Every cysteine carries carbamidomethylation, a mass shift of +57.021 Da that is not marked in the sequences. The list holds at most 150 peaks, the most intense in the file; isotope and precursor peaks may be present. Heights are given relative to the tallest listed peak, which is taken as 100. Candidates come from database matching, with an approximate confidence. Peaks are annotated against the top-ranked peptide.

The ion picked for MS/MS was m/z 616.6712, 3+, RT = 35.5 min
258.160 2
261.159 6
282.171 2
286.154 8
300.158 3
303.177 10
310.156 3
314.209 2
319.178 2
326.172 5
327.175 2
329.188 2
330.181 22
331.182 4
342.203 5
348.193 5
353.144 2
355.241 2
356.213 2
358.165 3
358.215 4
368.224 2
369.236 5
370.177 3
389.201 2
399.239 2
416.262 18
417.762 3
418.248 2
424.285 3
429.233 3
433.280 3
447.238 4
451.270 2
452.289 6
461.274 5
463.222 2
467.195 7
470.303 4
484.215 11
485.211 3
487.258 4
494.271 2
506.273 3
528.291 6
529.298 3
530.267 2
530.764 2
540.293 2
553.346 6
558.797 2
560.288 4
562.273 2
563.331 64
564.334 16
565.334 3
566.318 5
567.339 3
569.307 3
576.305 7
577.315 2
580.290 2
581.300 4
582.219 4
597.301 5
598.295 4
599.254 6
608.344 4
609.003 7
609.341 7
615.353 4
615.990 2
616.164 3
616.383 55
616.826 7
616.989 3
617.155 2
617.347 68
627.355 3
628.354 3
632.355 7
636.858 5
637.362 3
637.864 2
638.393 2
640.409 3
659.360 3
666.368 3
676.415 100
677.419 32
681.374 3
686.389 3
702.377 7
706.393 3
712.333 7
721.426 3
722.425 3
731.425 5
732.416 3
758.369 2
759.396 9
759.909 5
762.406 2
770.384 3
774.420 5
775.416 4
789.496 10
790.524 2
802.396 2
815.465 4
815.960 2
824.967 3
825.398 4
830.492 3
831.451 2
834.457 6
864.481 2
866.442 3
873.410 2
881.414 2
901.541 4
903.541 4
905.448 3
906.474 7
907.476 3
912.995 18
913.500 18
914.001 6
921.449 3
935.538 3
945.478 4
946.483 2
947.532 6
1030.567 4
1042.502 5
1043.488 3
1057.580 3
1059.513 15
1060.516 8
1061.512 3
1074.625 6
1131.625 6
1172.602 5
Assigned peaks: y2 (303.177), y3 (416.262), y4 (563.331), y4^2 (282.171), y5 (676.415), y6 (789.496), y7 (903.541), y11^2 (636.858), b3 (348.193), b4 (461.274), b5 (576.305), b9 (945.478), b10 (1059.513), b11 (1172.602), y2-17 (286.154), y3-17 (399.239), y9-17 (1057.580), b3-18 (330.181), a4 (433.280), internal IF (261.159), internal SLI (314.209), internal IDP (326.172), internal LID (342.203), internal SLID (429.233), internal PTGNN (484.215), internal PTGNNI (597.301), internal IDP M+1 (327.175), b3-18 M+1 (331.182), y4 M+1 (564.334), y4 M+2 (565.334), y11^2 M+1 (637.362), y11^2 M+2 (637.864), y5 M+1 (677.419), b9 M+1 (946.483), b10 M+1 (1060.516), b10 M+2 (1061.512)
Possible peptides:
  FSLIDPTGNNIIFIQR: confident
Modifications: none; Elemental formula: C85H134N22O24; Error: -1.3 ppm; Explained intensity: 43%; Protein match: Glyoxalase (BHS09_10515, A0AAE6FY78); Location: 122-137; Taxon: Myxococcus xanthus; Measured neutral mass: 1846.992 Da

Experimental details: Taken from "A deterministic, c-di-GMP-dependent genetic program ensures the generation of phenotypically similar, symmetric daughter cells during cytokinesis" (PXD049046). The sample comes from Myxococcus xanthus. Sample conditions: material: cells; treatment: biotin 100 µM and cephalexin 35 µg/ml; time: 4 h; medium: 1% CTT liquid medium; extract: streptavidin enrichment of biotinylated proteins, on-bead tryptic digest. The enzyme used for digestion was trypsin. Measured on Orbitrap Exploris 480 (HCD).